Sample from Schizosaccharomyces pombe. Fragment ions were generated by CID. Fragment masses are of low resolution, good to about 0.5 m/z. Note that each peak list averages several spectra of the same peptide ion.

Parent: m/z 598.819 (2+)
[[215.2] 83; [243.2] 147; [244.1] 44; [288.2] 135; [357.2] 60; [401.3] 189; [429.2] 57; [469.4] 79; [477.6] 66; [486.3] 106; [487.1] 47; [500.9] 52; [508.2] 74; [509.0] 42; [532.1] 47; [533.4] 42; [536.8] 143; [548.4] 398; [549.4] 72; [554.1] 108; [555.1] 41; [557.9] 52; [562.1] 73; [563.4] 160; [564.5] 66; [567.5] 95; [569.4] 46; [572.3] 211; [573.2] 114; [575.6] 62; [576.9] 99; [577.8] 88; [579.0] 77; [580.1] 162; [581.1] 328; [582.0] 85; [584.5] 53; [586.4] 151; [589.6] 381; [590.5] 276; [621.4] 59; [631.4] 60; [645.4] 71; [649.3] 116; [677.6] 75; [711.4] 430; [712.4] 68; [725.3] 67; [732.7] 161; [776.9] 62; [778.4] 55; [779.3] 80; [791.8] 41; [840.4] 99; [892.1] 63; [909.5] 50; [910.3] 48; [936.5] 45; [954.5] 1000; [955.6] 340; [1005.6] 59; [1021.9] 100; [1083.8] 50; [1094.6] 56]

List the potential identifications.
LENEYFLLR
Confidence: 0.99
Other possibilities: none found

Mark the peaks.
288.2 -> y_2 | 401.3 -> y_3 | 548.4 -> y_4 | 711.4 -> y_5 | 840.4 -> y_6 | 954.5 -> y_7 | 243.2 -> b_2 | 357.2 -> b_3 | 486.3 -> b_4 | 649.3 -> b_5 | 909.5 -> b_7 | 936.5 -> y_7-H2O | 631.4 -> b_5-H2O | 778.4 -> b_6-H2O | 779.3 -> b_6-NH3 | 1005.6 -> b_8-NH3 | 215.2 -> a_2 | 589.6 -> parent-H2O^2+ | 487.1 -> b_4 iso1 | 549.4 -> y_4 iso1 | 712.4 -> y_5 iso1 | 955.6 -> y_7 iso1

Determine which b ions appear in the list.
b2, b3, b4, b5 and b7.

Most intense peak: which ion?
m/z 954.5, ion y_7, the last 7 residues (NEYFLLR), charge 1+.